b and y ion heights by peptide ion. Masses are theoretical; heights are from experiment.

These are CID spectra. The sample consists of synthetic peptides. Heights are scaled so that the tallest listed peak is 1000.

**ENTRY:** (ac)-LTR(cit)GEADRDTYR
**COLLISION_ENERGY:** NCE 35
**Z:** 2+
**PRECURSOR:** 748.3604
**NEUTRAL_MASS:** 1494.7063
|Mass|I|Annotation|
|:---|:---|:---|
|257.15|10|b2|
|338.18|30|y2|
|439.23|550|y3|
|448.71|80|y7(2+)|
|513.24|10|y8(2+)|
|541.75|1000|y9(2+)|
|554.26|70|y4|
|600.30|30|b5|
|620.29|20|y10(2+)|
|661.30|120|b11(2+)|
|670.81|40|y11(2+)|
|671.34|10|b6|
|710.36|350|y5|
|825.38|30|y6|
|896.42|90|y7|
|942.46|20|b8|
|1025.46|20|y8|
|1057.49|450|b9|
|1082.49|60|y9|
|1158.54|30|b10|
|1321.60|60|b11|
$$$$

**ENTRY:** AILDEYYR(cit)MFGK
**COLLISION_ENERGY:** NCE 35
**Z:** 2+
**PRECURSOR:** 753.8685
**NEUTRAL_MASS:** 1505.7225
|Mass|I|Annotation|
|:---|:---|:---|
|298.21|60|b3|
|351.20|30|y3|
|413.24|20|b4|
|482.24|80|y4|
|483.23|30|y7(2+)|
|542.28|70|b5|
|605.27|30|y9(2+)|
|639.33|90|y5|
|652.30|20|b10(2+)|
|661.81|1000|y10(2+)|
|705.35|90|b6|
|718.35|50|y11(2+)|
|802.39|110|y6|
|868.41|40|b7|
|965.45|220|y7|
|1025.49|30|b8|
|1094.50|60|y8|
|1156.53|60|b9|
|1209.52|350|y9|
|1303.60|60|b10|
|1322.61|120|y10|
|1360.62|20|b11|
$$$$

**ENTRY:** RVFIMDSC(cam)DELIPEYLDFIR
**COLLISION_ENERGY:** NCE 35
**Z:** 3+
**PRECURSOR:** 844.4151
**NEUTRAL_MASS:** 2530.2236
|Mass|I|Annotation|
|:---|:---|:---|
|288.20|10|y2|
|413.73|10|y6(2+)|
|435.27|50|y3|
|516.33|40|b4|
|526.77|600|y8(2+)|
|550.30|50|y4|
|583.32|70|y9(2+)|
|627.27|60|b10(2+)|
|639.86|20|y10(2+)|
|647.37|20|b5|
|663.38|70|y5|
|683.81|290|b11(2+)|
|740.35|960|b12(2+)|
|762.40|70|b6|
|826.45|230|y6|
|849.43|20|b7|
|853.40|10|b14(2+)|
|934.93|50|b15(2+)|
|955.49|30|y7|
|991.47|90|b16(2+)|
|1008.46|20|y16(2+)|
|1009.46|10|b8|
|1048.99|20|b17(2+)|
|1052.54|1000|y8|
|1122.52|30|b18(2+)|
|1124.49|20|b9|
|1165.63|50|y9|
|1179.06|30|b19(2+)|
|1253.53|20|b10|
|1366.61|90|b11|
|1479.70|160|b12|
$$$$

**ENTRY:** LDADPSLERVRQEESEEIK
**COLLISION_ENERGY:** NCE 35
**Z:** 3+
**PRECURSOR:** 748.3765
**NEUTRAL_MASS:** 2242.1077
|Mass|I|Annotation|
|:---|:---|:---|
|229.12|29|b2|
|260.20|87|y2|
|300.16|14|b3|
|415.18|87|b4|
|548.79|14|b10(2+)|
|605.31|29|y5|
|701.87|72|y11(2+)|
|712.35|14|b7|
|734.36|29|y6|
|819.91|14|b14(2+)|
|841.39|101|b8|
|914.97|1000|y15(2+)|
|927.95|116|b16(2+)|
|972.49|14|y16(2+)|
|992.47|855|b17(2+)|
|1008.01|58|y17(2+)|
|1049.01|232|b18(2+)|
|1065.52|43|y18(2+)|
$$$$

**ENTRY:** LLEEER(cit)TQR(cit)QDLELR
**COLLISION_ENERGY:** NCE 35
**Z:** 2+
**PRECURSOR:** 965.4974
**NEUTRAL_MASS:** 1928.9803
|Mass|I|Annotation|
|:---|:---|:---|
|288.20|160|y2|
|356.22|40|b3|
|417.25|570|y3|
|436.72|10|b7(2+)|
|485.26|60|b4|
|530.33|370|y4|
|579.29|30|b9(2+)|
|614.30|150|b5|
|645.36|710|y5|
|658.85|40|y10(2+)|
|723.37|20|y11(2+)|
|771.39|130|b6|
|773.42|1000|y6|
|787.89|120|y12(2+)|
|821.90|100|b13(2+)|
|852.41|140|y13(2+)|
|872.44|180|b7|
|878.44|90|b14(2+)|
|930.50|750|y7|
|1000.49|220|b8|
|1058.56|400|y8|
|1157.58|280|b9|
|1159.61|530|y9|
|1285.64|180|b10|
|1316.69|210|y10|
|1400.67|220|b11|
|1445.73|140|y11|
|1513.75|300|b12|
|1642.79|290|b13|
|1703.82|20|y13|
|1755.88|170|b14|
$$$$

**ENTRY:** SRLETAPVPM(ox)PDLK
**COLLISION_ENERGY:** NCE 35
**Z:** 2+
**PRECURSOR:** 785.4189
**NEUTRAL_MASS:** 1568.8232
|Mass|I|Annotation|
|:---|:---|:---|
|260.20|160|y2|
|378.21|20|b7(2+)|
|456.75|60|y8(2+)|
|472.28|200|y4|
|486.27|50|b4|
|542.79|20|y10(2+)|
|549.78|10|b10(2+)|
|587.31|90|b5|
|619.31|20|y5|
|655.82|20|b12(2+)|
|658.35|180|b6|
|663.85|50|y12(2+)|
|712.37|30|b13(2+)|
|716.36|420|y6|
|741.90|80|y13(2+)|
|755.40|220|b7|
|854.47|1000|b8|
|912.49|100|y8|
|951.53|20|b9|
|983.52|30|y9|
|1084.57|40|y10|
|1098.56|290|b10|
|1213.61|20|y11|
|1310.64|440|b12|
|1326.70|40|y12|
|1423.72|130|b13|
$$$$

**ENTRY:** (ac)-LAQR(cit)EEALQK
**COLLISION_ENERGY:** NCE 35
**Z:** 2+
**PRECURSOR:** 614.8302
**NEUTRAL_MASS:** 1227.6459
|Mass|I|Annotation|
|:---|:---|:---|
|227.14|70|b2|
|275.17|160|y2|
|355.20|120|b3|
|388.26|340|y3|
|437.74|30|y7(2+)|
|459.29|420|y4|
|501.76|370|y8(2+)|
|512.28|130|b4|
|537.28|1000|y9(2+)|
|541.78|50|b9(2+)|
|588.34|250|y5|
|641.33|180|b5|
|717.38|390|y6|
|770.37|250|b6|
|841.41|330|b7|
|874.46|200|y7|
|954.49|560|b8|
|1002.52|50|y8|
|1073.56|20|y9|
|1082.55|320|b9|
$$$$

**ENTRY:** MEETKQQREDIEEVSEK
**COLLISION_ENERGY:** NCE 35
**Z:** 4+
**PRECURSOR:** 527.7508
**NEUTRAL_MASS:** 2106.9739
|Mass|I|Annotation|
|:---|:---|:---|
|231.63|10|y4(2+)|
|261.09|70|b2|
|276.16|10|y2|
|360.67|10|y6(2+)|
|363.19|110|y3|
|390.13|20|b3|
|425.86|150|b10(3+)|
|454.56|20|y11(3+)|
|462.26|120|y4|
|463.55|70|b11(3+)|
|491.18|30|b4|
|497.24|100|y12(3+)|
|506.57|250|b12(3+)|
|516.25|300|b8(2+)|
|539.94|20|y13(3+)|
|549.58|60|b13(3+)|
|573.62|160|y14(3+)|
|591.30|150|y5|
|617.30|530|y10(2+)|
|638.29|60|b10(2+)|
|654.63|220|b16(3+)|
|659.65|1000|y16(3+)|
|681.33|20|y11(2+)|
|694.83|130|b11(2+)|
|720.34|50|y6|
|745.36|30|y12(2+)|
|759.35|130|b12(2+)|
|823.87|170|b13(2+)|
|833.43|20|y7|
|873.40|10|b14(2+)|
$$$$

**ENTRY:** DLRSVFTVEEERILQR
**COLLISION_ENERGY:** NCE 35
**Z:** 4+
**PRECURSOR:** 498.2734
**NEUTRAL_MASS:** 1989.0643
|Mass|I|Annotation|
|:---|:---|:---|
|229.12|70|b2|
|272.17|170|y6(3+)|
|286.16|40|b5(2+)|
|303.18|20|y2|
|315.18|10|y7(3+)|
|343.23|40|y5(2+)|
|358.20|20|y8(3+)|
|359.70|150|b6(2+)|
|385.22|20|b3|
|391.22|140|y9(3+)|
|407.75|320|y6(2+)|
|410.22|140|b7(2+)|
|416.26|20|y3|
|424.90|270|y10(3+)|
|459.76|120|b8(2+)|
|472.25|250|b4|
|473.92|320|y11(3+)|
|487.92|20|b12(3+)|
|524.28|40|b9(2+)|
|529.35|20|y4|
|536.79|790|y8(2+)|
|571.32|210|b5|
|586.33|410|y9(2+)|
|587.99|1000|y14(3+)|
|588.80|180|b10(2+)|
|625.69|30|y15(3+)|
|636.85|510|y10(2+)|
|710.38|210|y11(2+)|
|718.39|110|b6|
|731.37|10|b12(2+)|
|819.44|50|b7|
|918.50|10|b8|
$$$$

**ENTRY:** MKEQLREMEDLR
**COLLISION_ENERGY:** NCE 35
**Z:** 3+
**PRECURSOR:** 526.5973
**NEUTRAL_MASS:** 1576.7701
|Mass|I|Annotation|
|:---|:---|:---|
|175.12|20|y1|
|260.14|40|b2|
|288.20|690|y2|
|389.19|20|b3|
|403.23|10|y3|
|458.24|20|b7(2+)|
|474.73|30|y7(2+)|
|517.24|50|b4|
|588.28|10|b9(2+)|
|595.30|70|y9(2+)|
|645.79|1000|b10(2+)|
|659.82|540|y10(2+)|
|663.31|10|y5|
|723.87|220|y11(2+)|
|792.36|10|y6|
$$$$